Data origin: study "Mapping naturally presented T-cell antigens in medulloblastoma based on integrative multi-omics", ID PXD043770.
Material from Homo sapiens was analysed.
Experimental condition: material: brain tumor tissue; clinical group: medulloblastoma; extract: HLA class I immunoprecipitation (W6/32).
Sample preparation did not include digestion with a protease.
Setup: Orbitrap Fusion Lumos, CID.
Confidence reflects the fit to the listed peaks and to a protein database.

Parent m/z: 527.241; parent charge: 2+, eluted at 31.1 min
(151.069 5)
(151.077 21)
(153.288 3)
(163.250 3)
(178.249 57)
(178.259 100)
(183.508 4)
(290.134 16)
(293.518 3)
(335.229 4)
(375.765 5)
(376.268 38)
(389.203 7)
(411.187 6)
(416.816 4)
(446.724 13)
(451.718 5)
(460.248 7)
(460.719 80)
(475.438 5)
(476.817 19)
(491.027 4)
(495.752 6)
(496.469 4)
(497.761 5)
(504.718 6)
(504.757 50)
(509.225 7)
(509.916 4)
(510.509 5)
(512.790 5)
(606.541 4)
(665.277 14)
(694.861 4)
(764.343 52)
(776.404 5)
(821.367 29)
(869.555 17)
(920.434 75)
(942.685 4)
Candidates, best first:
1. KDYEEVGVD	0.98
PTMs: none
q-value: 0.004
Observed mass: 1052.467 Da
Explained peaks: 290.134 y3, 389.203 y4, 411.187 b7 2+, 451.718 b8-H2O 2+, 460.719 b8 2+, 665.277 b5, 764.343 b6, 821.367 b7, 920.434 b8